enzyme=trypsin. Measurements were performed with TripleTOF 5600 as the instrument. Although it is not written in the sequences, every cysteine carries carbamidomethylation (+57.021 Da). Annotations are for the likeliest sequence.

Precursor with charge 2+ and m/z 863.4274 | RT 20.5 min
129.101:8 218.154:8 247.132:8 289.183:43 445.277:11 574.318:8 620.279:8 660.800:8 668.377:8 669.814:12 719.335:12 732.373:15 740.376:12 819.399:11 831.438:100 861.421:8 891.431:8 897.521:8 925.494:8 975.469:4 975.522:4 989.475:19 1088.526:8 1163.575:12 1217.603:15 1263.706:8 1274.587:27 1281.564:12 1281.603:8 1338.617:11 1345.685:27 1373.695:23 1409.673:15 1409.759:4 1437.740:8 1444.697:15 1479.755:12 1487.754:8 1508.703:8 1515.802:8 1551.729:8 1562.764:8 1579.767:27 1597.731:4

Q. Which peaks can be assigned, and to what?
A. 129.101 is y1-H2O; 218.154 is y2; 289.183 is y3; 445.277 is y5; 574.318 is y6; 660.800 is b11-H2O²⁺; 668.377 is b6-CH4SO; 669.814 is b11²⁺; 719.335 is b12²⁺; 732.373 is b6; 740.376 is y13²⁺; 861.421 is b7; 989.475 is b8; 1281.564 is b10; 1338.617 is b11; 1479.755 is y13; 1508.703 is b13; 1579.767 is b14

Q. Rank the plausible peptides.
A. VM[Oxidation]SEIREQYEGVAAK
ID confidence: firm

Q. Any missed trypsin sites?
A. Uncut after R6; total 1.

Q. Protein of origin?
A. Keratin 15 (LOC109051528, A0A8C2KGD9), residues 281 to 295; it is shared, with other genes numbering 1.

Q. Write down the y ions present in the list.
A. y2, y3, y5, y6 and y13.

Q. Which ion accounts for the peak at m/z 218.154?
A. You are looking at y2 at m/z 218.154, which corresponds to the last 2 residues (AK), charge 1+.